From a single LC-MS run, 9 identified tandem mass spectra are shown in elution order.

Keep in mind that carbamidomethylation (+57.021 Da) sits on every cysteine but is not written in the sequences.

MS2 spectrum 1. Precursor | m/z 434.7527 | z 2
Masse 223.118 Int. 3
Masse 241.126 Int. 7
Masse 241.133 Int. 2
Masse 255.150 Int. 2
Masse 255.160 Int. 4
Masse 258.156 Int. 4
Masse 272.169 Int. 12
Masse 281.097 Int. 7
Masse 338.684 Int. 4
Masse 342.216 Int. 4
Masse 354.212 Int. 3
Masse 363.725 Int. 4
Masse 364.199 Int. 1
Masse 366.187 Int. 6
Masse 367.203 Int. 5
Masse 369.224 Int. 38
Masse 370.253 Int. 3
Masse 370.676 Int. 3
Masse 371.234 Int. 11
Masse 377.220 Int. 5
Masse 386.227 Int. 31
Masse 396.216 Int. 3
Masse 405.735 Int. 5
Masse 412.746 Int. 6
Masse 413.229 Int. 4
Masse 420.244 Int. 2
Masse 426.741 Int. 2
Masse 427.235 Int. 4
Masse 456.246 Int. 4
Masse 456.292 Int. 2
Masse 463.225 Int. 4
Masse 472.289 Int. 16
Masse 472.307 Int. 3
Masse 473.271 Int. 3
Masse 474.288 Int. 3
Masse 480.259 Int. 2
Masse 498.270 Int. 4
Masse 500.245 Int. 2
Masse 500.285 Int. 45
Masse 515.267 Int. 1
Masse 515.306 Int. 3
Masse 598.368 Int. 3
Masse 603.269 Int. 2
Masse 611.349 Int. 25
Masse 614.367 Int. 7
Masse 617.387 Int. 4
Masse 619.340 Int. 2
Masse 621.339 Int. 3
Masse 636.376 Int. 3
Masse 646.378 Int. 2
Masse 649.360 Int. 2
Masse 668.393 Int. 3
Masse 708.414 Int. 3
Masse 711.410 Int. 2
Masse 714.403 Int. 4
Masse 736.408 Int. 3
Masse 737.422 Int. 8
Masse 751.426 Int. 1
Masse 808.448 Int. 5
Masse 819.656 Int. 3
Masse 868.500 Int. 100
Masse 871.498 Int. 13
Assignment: TRLEPRP, 99%
Monoisotopic mass: 867.4926 Da
Precursor error: -2.1 ppm
From protein: LPS export ABC transporter periplasmic protein LptC (CCNA_01226, A0A0H3C7M2)
Assignments: p at 868.500, b4 at 500.285, y3 at 369.224, y5 at 611.349, a4 at 472.289, y2 at 272.169, b3 at 371.234, y4-NH3^2 at 241.126, b6^2 at 377.220, y4 at 498.270, b2 at 258.156, b6-NH3 at 736.408, b3-NH3 at 354.212, y4-H2O at 480.259, y2-NH3 at 255.150, b2-NH3 at 241.133

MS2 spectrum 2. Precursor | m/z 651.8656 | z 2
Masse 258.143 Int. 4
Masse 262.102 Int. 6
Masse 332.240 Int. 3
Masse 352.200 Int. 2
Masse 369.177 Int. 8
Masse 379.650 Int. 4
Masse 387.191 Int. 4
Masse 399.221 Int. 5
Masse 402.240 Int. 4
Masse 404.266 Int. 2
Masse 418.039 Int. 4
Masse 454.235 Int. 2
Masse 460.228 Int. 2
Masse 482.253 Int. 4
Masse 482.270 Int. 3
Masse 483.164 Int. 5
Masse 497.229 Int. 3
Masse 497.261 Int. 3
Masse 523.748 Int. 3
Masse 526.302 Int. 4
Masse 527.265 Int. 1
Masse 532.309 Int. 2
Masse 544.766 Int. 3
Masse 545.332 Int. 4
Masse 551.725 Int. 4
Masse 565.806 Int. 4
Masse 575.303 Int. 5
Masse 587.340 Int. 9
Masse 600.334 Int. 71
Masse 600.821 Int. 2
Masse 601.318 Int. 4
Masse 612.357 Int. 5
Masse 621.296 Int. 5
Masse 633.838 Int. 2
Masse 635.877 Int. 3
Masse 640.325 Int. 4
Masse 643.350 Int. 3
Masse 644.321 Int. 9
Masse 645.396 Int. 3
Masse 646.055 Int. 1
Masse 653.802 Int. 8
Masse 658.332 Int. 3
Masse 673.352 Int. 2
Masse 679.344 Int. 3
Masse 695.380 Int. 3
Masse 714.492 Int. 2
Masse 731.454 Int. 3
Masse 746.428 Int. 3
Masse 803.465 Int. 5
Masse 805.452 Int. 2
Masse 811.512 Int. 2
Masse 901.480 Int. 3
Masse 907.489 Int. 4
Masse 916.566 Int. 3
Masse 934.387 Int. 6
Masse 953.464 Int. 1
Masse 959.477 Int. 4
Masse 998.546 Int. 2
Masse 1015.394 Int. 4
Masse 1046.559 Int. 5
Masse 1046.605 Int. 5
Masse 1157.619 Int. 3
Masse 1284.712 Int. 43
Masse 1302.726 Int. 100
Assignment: EKELGTLEAGKK, 90%
Monoisotopic mass: 1301.7191 Da
Precursor error: -1.9 ppm
From protein: Metal-dependent hydrolase (CCNA_00695, A0A0H3C7L1)
Assignments: p at 1302.726, y11^2 at 587.340, b3-H2O at 369.177, y8 at 803.465, b6-H2O at 640.325, b4-H2O at 482.253, b2 at 258.143, b3 at 387.191, y8^2 at 402.240, b6 at 658.332, p-NH3^2 at 643.350, y7 at 746.428, y6 at 645.396, y5 at 532.309

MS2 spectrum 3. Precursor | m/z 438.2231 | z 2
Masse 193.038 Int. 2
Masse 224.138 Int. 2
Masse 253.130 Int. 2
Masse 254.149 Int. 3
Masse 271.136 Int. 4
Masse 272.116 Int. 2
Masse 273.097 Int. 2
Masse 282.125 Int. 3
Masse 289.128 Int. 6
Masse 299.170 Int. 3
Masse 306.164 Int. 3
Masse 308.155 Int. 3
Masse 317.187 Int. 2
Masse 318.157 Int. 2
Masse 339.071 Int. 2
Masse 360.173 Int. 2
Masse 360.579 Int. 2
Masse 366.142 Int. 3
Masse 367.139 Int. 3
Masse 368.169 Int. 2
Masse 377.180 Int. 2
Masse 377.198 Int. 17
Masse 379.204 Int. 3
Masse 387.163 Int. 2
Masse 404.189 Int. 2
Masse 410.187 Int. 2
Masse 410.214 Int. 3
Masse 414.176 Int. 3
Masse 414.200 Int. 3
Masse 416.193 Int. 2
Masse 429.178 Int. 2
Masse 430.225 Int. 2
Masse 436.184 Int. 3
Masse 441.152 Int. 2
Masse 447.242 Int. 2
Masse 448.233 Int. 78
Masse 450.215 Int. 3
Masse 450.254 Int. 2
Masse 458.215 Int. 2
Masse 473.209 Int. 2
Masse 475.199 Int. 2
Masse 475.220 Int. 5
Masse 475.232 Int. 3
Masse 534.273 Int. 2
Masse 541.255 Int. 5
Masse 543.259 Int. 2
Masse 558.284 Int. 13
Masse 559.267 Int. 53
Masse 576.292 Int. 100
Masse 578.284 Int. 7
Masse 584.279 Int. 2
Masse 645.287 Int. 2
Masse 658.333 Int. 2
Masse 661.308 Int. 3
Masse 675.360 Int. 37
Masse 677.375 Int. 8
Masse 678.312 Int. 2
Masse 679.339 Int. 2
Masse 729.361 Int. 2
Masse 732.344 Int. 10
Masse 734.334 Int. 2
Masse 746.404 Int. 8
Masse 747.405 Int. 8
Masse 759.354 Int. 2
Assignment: EAVQAAMR, 99%
Monoisotopic mass: 874.4331 Da
Precursor error: -1.6 ppm
From protein: Histidine protein kinase DivJ (divJ, Q03228)
Assignments: y5 at 576.292, y4 at 448.233, y5-NH3 at 559.267, y6 at 675.360, y3 at 377.198, y7 at 746.404, y2-NH3 at 289.128, int. AVQ at 299.170, y2 at 306.164, y3-NH3 at 360.173, y6-NH3 at 658.333, y7-NH3 at 729.361, y4-H2O at 430.225

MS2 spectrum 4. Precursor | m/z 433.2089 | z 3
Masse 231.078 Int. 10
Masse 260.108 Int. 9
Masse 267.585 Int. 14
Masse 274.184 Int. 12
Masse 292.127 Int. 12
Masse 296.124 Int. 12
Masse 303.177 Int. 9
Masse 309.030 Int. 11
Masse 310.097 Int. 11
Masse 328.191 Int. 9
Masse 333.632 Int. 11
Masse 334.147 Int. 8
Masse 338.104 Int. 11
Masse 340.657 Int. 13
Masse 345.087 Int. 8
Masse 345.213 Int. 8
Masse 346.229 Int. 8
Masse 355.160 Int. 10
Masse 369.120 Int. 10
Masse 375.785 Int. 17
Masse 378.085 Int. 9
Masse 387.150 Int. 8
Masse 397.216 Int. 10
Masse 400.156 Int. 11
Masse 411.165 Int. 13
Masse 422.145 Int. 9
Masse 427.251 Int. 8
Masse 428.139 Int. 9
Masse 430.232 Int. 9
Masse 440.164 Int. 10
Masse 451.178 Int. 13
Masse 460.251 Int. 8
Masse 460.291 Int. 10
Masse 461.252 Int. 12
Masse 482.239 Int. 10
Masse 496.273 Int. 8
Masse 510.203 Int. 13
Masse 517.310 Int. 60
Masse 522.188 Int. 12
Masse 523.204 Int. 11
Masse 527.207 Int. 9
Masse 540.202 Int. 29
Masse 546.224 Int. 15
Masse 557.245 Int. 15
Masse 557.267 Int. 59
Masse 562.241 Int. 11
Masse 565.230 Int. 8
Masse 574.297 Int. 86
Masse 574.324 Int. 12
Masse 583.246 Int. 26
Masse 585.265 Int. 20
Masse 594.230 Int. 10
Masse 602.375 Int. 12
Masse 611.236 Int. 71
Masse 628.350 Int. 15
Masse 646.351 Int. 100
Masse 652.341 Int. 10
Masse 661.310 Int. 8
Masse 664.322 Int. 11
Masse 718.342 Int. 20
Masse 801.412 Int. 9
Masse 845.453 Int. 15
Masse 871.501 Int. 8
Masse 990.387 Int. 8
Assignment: TAHDDAINDAVR, 90%
Monoisotopic mass: 1296.6058 Da
Precursor error: -0.7 ppm
From protein: Heat shock protein 15 (CCNA_00693, A0A0H3C624)
Assignments: y5 at 574.297, b6 at 611.236, y5-NH3 at 557.267, b5 at 540.202, a6 at 583.246, b5-H2O at 522.188, y2 at 274.184, y4 at 460.251

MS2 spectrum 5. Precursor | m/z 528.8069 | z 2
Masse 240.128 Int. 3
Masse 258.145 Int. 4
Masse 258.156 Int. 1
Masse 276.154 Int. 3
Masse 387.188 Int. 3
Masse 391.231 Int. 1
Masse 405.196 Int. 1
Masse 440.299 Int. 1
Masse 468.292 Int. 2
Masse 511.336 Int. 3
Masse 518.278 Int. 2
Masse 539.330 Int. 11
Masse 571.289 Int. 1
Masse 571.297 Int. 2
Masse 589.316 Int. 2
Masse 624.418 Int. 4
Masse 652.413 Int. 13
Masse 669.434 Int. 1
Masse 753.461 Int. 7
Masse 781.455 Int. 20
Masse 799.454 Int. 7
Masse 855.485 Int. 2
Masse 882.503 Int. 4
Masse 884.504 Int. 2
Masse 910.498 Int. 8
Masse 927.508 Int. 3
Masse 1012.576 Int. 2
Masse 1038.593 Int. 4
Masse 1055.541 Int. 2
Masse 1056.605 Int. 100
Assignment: TRPLALEEK, 99%
Monoisotopic mass: 1055.5975 Da
Precursor error: +1.6 ppm
From protein: Glutamate--tRNA ligase (gltX, Q9A721)
Assignments: p at 1056.605, b7 at 781.455, b6 at 652.413, b5 at 539.330, b8 at 910.498, a7 at 753.461, y7 at 799.454, a6 at 624.418, a8 at 882.503, y2-H2O at 258.145, y3-H2O at 387.188, y2 at 276.154, a5 at 511.336, y4 at 518.278, y5 at 589.316, b4 at 468.292, a4 at 440.299, b2 at 258.156, b7^2 at 391.231, y3 at 405.196

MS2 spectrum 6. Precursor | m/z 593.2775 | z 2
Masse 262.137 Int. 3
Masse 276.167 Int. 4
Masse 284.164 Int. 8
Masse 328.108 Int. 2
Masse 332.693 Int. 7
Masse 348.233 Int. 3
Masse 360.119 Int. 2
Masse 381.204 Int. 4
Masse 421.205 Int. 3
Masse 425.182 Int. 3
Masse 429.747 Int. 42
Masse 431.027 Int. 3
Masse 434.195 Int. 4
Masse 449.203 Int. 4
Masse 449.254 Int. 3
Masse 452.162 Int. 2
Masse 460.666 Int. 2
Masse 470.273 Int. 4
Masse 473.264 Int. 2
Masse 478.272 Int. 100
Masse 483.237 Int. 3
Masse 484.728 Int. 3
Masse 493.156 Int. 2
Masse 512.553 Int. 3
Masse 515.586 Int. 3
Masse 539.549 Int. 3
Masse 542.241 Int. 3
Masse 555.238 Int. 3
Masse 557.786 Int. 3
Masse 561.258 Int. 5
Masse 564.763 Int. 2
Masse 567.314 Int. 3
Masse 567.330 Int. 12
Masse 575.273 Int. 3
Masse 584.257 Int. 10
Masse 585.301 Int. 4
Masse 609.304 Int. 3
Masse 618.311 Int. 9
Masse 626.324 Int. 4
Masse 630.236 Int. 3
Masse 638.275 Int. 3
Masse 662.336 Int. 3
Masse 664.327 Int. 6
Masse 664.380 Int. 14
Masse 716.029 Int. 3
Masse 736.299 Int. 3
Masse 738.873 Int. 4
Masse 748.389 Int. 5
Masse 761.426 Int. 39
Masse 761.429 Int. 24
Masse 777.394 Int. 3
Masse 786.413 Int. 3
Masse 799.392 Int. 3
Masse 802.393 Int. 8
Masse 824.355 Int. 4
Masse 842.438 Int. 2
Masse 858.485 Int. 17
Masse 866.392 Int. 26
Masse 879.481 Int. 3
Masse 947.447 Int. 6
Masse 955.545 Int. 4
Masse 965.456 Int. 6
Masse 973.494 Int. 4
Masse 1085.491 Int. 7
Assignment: GYVTM[+15.9949]DELNK, 90%
Monoisotopic mass: 1184.5383 Da
Precursor error: +1.8 ppm
From protein: RNA polymerase sigma factor RpoD (rpoD, P52324)
Assignments: y7 at 866.392, y5 at 618.311, y7-CH4SO at 802.393, y8 at 965.456, y8-H2O at 947.447, b4 at 421.205, y7-NH3^2 at 425.182, y8^2 at 483.237, y9^2 at 564.763

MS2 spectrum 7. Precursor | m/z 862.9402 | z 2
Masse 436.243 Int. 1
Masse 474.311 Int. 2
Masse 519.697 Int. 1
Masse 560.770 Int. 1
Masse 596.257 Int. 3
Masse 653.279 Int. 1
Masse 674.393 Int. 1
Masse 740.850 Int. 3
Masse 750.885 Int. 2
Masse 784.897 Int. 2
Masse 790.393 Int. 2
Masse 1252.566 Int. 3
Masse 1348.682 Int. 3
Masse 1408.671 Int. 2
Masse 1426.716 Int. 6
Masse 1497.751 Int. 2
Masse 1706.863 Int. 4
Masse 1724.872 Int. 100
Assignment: GVAAHCGGQTIAEGVAVK, 90%
Monoisotopic mass: 1723.8676 Da
Precursor error: -1.0 ppm
From protein: L-threonine dehydratase catabolic TdcB (CCNA_03750, A0A0H3CE74)
Assignments: p at 1724.872, y14 at 1426.716, b6 at 596.257, y15-NH3^2 at 740.850, b13 at 1252.566, b15 at 1408.671, y15 at 1497.751, y16^2 at 784.897, b7 at 653.279

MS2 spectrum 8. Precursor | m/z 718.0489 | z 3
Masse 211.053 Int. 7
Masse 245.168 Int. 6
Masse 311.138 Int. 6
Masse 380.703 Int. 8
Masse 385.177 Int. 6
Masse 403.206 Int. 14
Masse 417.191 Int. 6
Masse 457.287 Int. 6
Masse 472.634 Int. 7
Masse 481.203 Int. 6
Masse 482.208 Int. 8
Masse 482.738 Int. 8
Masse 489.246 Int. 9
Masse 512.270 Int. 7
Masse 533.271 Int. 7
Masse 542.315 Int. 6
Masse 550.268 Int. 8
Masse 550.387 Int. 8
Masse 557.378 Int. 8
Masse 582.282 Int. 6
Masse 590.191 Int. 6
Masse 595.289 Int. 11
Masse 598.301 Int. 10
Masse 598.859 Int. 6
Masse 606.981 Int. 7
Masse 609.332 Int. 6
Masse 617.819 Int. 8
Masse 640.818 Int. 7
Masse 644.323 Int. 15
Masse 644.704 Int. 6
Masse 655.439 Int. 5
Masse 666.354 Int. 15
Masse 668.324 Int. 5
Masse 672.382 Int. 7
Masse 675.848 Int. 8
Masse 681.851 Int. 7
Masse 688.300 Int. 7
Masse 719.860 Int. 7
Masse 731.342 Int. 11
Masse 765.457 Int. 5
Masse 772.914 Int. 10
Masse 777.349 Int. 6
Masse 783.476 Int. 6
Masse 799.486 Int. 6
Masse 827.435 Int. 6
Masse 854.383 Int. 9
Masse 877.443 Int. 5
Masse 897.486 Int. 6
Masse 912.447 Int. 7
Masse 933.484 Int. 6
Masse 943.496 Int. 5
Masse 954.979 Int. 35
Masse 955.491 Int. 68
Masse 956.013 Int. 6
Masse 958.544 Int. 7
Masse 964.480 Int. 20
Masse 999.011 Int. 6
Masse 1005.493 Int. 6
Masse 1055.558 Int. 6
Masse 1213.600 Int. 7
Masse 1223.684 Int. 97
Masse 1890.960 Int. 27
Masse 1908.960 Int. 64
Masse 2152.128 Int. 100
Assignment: GVGPNKDHIFLHLDHLDPK, 90%
Monoisotopic mass: 2151.1225 Da
Precursor error: +1.1 ppm
From protein: Succinate dehydrogenase flavoprotein subunit (CCNA_03642, A0A0H3CCQ9)
Assignments: p at 2152.128, b17 at 1908.960, b17^2 at 954.979, b17-H2O at 1890.960, b8^2 at 403.206, y10^2 at 617.819, b10^2 at 533.271, b16^2 at 897.486, y5 at 609.332, b7 at 668.324

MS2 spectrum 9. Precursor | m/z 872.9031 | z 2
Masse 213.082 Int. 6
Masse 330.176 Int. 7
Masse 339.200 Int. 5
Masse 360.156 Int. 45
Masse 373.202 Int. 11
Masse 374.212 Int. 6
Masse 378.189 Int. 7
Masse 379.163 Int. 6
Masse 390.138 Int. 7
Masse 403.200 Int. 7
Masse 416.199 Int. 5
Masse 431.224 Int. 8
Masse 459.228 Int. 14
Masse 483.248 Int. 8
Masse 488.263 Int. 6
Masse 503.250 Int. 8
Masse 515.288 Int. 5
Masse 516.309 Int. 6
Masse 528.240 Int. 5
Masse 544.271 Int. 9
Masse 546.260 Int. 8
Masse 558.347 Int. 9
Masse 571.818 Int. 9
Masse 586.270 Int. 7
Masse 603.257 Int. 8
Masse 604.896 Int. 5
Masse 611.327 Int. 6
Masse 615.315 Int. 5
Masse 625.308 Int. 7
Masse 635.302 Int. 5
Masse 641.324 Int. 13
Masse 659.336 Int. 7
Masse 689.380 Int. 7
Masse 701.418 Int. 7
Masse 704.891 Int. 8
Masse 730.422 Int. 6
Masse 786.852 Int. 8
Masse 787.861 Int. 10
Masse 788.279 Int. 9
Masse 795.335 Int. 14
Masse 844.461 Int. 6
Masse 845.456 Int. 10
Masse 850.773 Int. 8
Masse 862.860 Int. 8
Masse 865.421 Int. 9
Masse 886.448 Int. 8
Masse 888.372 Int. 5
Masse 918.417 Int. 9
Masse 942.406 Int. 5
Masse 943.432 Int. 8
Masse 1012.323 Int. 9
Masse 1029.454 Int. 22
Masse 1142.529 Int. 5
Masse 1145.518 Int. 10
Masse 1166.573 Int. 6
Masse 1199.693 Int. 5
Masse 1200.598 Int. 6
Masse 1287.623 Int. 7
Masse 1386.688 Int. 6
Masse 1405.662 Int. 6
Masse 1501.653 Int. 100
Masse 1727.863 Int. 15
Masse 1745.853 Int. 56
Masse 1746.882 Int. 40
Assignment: ATAPDFISFCFDPEK, 90%
Monoisotopic mass: 1743.7814 Da
Precursor error: +5.9 ppm
From protein: Uroporphyrinogen decarboxylase (hemE, B8GW41)
Assignments: y12 at 1501.653, int. PDF at 360.156, y8 at 1029.454, y6 at 795.335, y3 at 373.202, y13^2 at 786.852, y5 at 635.302, y9 at 1142.529, y7 at 942.406

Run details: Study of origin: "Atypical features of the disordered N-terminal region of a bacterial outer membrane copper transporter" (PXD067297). Taxonomy: Caulobacter vibrioides NA1000. Conditions of this sample: strain: NA1000; medium: PYE. Protease: trypsin. Analysis was carried out on timsTOF Pro.